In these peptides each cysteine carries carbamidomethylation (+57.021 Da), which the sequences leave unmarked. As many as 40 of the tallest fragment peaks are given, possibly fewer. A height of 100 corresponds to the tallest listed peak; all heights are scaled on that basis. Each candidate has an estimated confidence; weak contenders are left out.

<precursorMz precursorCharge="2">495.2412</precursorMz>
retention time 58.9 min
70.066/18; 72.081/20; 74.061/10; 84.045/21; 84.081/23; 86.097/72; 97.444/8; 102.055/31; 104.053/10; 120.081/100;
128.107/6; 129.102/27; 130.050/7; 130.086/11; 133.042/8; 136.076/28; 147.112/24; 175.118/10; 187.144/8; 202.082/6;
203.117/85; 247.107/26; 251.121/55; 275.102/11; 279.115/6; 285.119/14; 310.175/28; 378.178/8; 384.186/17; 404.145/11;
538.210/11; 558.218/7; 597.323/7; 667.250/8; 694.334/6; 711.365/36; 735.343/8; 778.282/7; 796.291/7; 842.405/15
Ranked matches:
* FMNSTVYK | 99%
Modifications: none | Elemental formula: C45H68N10O13S | Monoisotopic mass: 988.4688 Da | Mass error: -1.0 ppm | Backbone bonds with an ion: 5 of 7 | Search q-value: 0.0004 | From protein: Regulator of G-protein signaling 20 (Rgs20, Q9QZB1)
Peak labels: imm F (120.08) | a(2) (251.12) | y(6) (711.37) | imm Y (136.08) | y(2) (310.18) | y(1)-H2O (129.10) | y(1) (147.11) | imm K-NH3 (84.08) | imm V (72.08) | y(7) (842.41) | y(1)-NH3 (130.09) | imm T (74.06) | imm M (104.05) | y(5) (597.32) | int(NS) (202.08) | y(6)-NH3 (694.33) | b(2) (279.12)

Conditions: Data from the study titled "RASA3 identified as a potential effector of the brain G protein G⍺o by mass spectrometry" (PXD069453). The specimen is from Mus musculus. Experimental condition: material: whole brain lysate immunoprecipitate; treatment: anti-Gαo IP, GDP; dose: 100 µM nucleotide; extract: gel plug in-gel tryptic digest. The digestion used trypsin. The measurements used Q Exactive Plus as the mass spectrometer and HCD for fragmentation.